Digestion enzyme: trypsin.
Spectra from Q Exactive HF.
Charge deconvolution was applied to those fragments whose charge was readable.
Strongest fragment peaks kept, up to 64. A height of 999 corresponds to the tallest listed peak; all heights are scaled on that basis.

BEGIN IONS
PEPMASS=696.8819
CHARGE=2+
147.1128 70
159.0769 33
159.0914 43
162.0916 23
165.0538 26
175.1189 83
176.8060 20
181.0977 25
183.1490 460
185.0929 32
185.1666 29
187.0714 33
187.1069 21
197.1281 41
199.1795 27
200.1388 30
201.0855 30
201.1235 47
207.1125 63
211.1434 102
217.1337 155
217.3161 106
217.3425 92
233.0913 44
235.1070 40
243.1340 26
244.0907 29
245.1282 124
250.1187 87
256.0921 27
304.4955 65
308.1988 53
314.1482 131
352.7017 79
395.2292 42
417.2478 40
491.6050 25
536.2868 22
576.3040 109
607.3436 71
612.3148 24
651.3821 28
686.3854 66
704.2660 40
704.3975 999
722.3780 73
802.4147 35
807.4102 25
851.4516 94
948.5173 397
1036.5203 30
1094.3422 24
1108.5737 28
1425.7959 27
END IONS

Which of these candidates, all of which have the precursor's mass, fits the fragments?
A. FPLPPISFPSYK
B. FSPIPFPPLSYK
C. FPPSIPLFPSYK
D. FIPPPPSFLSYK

Option B.

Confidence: near certain
Peak annotations:
147.1128 → y1
183.1490 → internal PI-CO
185.0929 → internal SP
201.1235 → internal LS
207.1125 → a2
211.1434 → internal PI
217.1337 → internal PF-CO
235.1070 → b2
245.1282 → internal PF
308.1988 → internal PIP
314.1482 → b3-H2O
352.7017 → y6++
395.2292 → internal SPIP
607.3436 → y5
686.3854 → y6-H2O
704.3975 → y6
948.5173 → y8